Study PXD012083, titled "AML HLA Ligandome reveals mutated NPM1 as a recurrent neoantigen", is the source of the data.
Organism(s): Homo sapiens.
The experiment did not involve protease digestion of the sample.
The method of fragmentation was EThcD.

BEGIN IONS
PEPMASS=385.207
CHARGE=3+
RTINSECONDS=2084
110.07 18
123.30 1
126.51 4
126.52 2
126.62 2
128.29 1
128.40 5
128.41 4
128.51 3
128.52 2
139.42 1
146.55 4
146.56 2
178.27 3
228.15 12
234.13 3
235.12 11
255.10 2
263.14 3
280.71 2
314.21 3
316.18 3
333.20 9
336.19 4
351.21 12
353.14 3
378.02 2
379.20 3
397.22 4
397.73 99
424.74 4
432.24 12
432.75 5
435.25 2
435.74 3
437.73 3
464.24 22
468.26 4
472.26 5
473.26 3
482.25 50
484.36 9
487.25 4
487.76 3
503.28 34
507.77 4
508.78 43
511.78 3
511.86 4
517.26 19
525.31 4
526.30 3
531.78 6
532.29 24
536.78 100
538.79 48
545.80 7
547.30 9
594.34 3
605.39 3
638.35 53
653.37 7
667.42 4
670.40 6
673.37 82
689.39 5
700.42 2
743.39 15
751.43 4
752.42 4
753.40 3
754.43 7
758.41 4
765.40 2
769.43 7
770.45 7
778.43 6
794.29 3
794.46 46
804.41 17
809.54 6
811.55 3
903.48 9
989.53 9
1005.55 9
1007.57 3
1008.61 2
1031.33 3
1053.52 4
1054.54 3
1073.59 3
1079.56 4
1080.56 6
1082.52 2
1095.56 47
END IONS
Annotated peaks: 263.14 is y2+; 689.39 is y5+; 508.78 is y8++; 517.26 is z4+; 673.37 is z5+; 804.41 is z6+; 903.48 is z7+; 235.12 is b2+; 351.21 is c3+; 482.25 is c4+; 638.35 is c5+; 794.46 is c6+; 397.73 is c6++; 1005.55 is c8+; 503.28 is c8++; 316.18 is b3-H2O+; 437.73 is b7-NH3++; 379.20 is precursor-H2O+++; 110.07 is imm. H
Best hit: HPVMRRNPF 99%
PTMs: none | Species: Homo sapiens | Precursor neutral mass: 1152.599 Da